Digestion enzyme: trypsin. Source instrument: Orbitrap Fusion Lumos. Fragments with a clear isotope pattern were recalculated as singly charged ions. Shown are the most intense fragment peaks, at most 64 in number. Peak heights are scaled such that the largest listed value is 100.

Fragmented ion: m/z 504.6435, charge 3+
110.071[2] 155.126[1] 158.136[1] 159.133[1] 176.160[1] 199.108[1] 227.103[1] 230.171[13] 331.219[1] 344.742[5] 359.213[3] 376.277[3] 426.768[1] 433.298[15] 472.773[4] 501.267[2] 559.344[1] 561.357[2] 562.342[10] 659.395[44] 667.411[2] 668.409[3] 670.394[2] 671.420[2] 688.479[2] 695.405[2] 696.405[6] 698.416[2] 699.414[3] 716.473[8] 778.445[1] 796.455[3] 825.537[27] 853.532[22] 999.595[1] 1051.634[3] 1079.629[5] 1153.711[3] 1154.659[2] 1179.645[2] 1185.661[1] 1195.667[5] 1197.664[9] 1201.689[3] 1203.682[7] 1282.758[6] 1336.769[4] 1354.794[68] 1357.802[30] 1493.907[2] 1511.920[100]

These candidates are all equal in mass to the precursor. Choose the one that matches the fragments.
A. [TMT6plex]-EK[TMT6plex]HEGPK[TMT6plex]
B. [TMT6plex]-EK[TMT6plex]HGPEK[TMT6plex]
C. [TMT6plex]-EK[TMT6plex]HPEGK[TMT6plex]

Selected: C, [TMT6plex]-EK[TMT6plex]HPEGK[TMT6plex]. Matching the b and y ions to the spectrum gives 7 for A, 7 for B and 10 for C.

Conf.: secure
Peak labels: {"y1": 376.277, "y2": 433.298, "y3": 562.342, "y4": 659.395, "y5": 796.455, "y6": 1153.711, "b1": 359.213, "b2": 716.473, "b3": 853.532, "b5": 1079.629, "y5-H2O": 778.445, "a1": 331.219, "a2": 688.479, "a3": 825.537, "a5": 1051.634, "precursor": 1511.920, "Imm-H": 110.071, "tag ion": 230.171}